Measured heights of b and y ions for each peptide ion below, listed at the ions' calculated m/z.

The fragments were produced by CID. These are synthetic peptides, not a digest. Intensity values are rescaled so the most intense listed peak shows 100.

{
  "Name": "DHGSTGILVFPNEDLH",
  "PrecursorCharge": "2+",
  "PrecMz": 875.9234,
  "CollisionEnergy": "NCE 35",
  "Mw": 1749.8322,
  "peakList": {"253.0931": [3, "b2"], "269.1608": [4, "y2"], "310.1146": [3, "b3"], "384.1878": [4, "y3"], "391.1956": [1, "b8^2"], "397.1466": [3, "b4"], "485.7351": [1, "y8^2"], "498.1943": [4, "b5"], "513.2303": [4, "y4"], "514.2640": [2, "b10^2"], "542.2771": [1, "y9^2"], "555.2158": [6, "b6"], "598.8192": [1, "y10^2"], "627.2733": [17, "y5"], "627.3299": [17, "y11^2"], "668.2998": [45, "b7"], "684.3331": [2, "b13^2"], "721.3698": [2, "y13^2"], "724.3260": [100, "y6"], "741.8466": [1, "b14^2"], "749.8804": [3, "y14^2"], "781.3839": [49, "b8"], "798.3887": [2, "b15^2"], "818.4099": [17, "y15^2"], "871.3945": [1, "y7"], "880.4523": [9, "b9"], "970.4629": [37, "y8"], "1027.5208": [74, "b10"], "1083.5470": [46, "y9"], "1124.5735": [1, "b11"], "1196.6310": [5, "y10"], "1238.6165": [2, "b12"], "1253.6525": [10, "y11"], "1354.7002": [6, "y12"], "1367.6591": [3, "b13"], "1441.7322": [3, "y13"], "1482.6859": [10, "b14"], "1498.7537": [13, "y14"], "1595.7700": [12, "b15"]}
}

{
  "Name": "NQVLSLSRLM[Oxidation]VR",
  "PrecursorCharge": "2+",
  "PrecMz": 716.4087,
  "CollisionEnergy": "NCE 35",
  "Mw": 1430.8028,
  "peakList": {"243.1088": [39, "b2"], "274.1874": [22, "y2"], "342.1772": [100, "b3"], "389.2236": [9, "y6^2"], "421.2228": [11, "y3"], "449.7589": [6, "b8^2"], "455.2613": [15, "b4"], "489.2817": [14, "y8^2"], "534.3068": [31, "y4"], "542.2933": [19, "b5"], "545.8237": [40, "y9^2"], "595.3579": [16, "y10^2"], "629.3528": [6, "b11^2"], "655.3774": [19, "b6"], "659.3872": [37, "y11^2"], "690.4080": [98, "y5"], "742.4094": [4, "b7"], "777.4399": [27, "y6"], "890.5240": [6, "y7"], "898.5105": [33, "b8"], "977.5561": [11, "y8"], "1011.5945": [37, "b9"], "1090.6401": [7, "y9"], "1158.6300": [29, "b10"], "1189.7085": [5, "y10"], "1257.6984": [70, "b11"]}
}

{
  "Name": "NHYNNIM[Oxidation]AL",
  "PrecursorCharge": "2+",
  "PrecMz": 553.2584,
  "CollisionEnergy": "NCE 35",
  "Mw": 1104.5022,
  "peakList": {"203.1390": [18, "y2"], "252.1091": [1, "b2"], "265.1113": [1, "b4^2"], "322.1328": [1, "b5^2"], "350.1744": [23, "y3"], "378.6748": [2, "b6^2"], "415.1725": [1, "b3"], "452.1925": [32, "b7^2"], "463.2585": [5, "y4"], "487.7111": [100, "b8^2"], "529.2154": [3, "b4"], "577.3014": [2, "y5"], "643.2583": [5, "b5"], "691.3444": [1, "y6"], "756.3423": [30, "b6"], "854.4077": [1, "y7"], "903.3777": [52, "b7"], "974.4149": [10, "b8"], "991.4666": [1, "y8"]}
}

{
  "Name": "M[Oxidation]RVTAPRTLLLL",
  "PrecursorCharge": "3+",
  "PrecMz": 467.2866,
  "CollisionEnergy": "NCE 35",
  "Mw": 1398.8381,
  "peakList": {"132.1019": [1, "y1"], "202.1097": [1, "b3^2"], "245.1860": [3, "y2"], "252.6336": [1, "b4^2"], "288.1521": [1, "b5^2"], "304.1438": [1, "b2"], "336.6785": [1, "b6^2"], "358.2700": [1, "y3"], "364.7551": [1, "y6^2"], "403.2122": [1, "b3"], "413.2815": [1, "y7^2"], "414.7291": [1, "b7^2"], "448.8000": [1, "y8^2"], "499.3239": [1, "y9^2"], "504.2599": [1, "b4"], "521.7949": [2, "b9^2"], "548.8581": [1, "y10^2"], "572.4018": [1, "y5"], "575.2970": [1, "b5"], "578.3370": [26, "b10^2"], "626.9086": [1, "y11^2"], "634.8790": [100, "b11^2"], "672.3497": [1, "b6"], "728.5029": [1, "y6"], "825.5557": [1, "y7"], "828.4509": [1, "b7"], "896.5928": [1, "y8"], "1042.5826": [1, "b9"]}
}

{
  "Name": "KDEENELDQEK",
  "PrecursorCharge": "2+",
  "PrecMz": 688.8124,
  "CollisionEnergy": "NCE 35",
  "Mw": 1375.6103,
  "peakList": {"244.1292": [12, "b2"], "276.1554": [11, "y2"], "308.6323": [1, "b5^2"], "316.6661": [1, "y5^2"], "373.1536": [11, "b6^2"], "373.1718": [11, "b3"], "381.1874": [1, "y6^2"], "404.2140": [36, "y3"], "429.6956": [1, "b7^2"], "438.2089": [1, "y7^2"], "487.2091": [3, "b8^2"], "502.2144": [16, "b4"], "519.2409": [38, "y4"], "551.2384": [2, "b9^2"], "567.2515": [4, "y9^2"], "615.7596": [11, "b10^2"], "616.2573": [9, "b5"], "632.3250": [42, "y5"], "745.2999": [17, "b6"], "761.3676": [17, "y6"], "858.3840": [35, "b7"], "875.4105": [53, "y7"], "973.4109": [100, "b8"], "1004.4531": [25, "y8"], "1101.4695": [16, "b9"], "1133.4957": [42, "y9"], "1230.5121": [36, "b10"], "1248.5226": [85, "y10"]}
}

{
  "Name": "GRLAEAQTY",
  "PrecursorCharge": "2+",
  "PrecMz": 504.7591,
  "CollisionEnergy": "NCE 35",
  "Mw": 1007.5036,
  "peakList": {"182.0812": [36, "y1"], "214.1299": [3, "b2"], "283.1288": [79, "y2"], "327.2139": [1, "b3"], "363.6983": [3, "b7^2"], "398.2510": [10, "b4"], "411.1874": [12, "y3"], "414.2221": [67, "b8^2"], "476.2484": [1, "y8^2"], "482.2245": [25, "y4"], "527.2936": [29, "b5"], "598.3307": [18, "b6"], "611.2672": [6, "y5"], "682.3043": [2, "y6"], "726.3893": [100, "b7"], "795.3883": [6, "y7"], "827.4370": [71, "b8"]}
}

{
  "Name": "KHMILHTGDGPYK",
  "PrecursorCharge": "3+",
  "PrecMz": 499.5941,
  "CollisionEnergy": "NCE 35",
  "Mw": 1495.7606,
  "peakList": {"147.1128": [1, "y1"], "199.1045": [1, "b3^2"], "204.1181": [1, "y3^2"], "266.1612": [3, "b2"], "290.1423": [1, "y5^2"], "310.1761": [1, "y2"], "312.1885": [1, "b5^2"], "369.1768": [1, "y7^2"], "380.7180": [8, "b6^2"], "397.2016": [1, "b3"], "407.2289": [3, "y3"], "431.2418": [4, "b7^2"], "437.7063": [2, "y8^2"], "459.7525": [3, "b8^2"], "464.2504": [16, "y4"], "510.2857": [1, "b4"], "517.2660": [5, "b9^2"], "545.7767": [1, "b10^2"], "550.7904": [1, "y10^2"], "579.2773": [2, "y5"], "594.3032": [1, "b11^2"], "616.3106": [12, "y11^2"], "623.3698": [2, "b5"], "636.2988": [4, "y6"], "675.8348": [32, "b12^2"], "684.8401": [100, "y12^2"], "737.3464": [7, "y7"], "760.4286": [1, "b6"], "861.4764": [1, "b7"], "874.4053": [1, "y8"], "987.4894": [2, "y9"], "1100.5735": [1, "y10"]}
}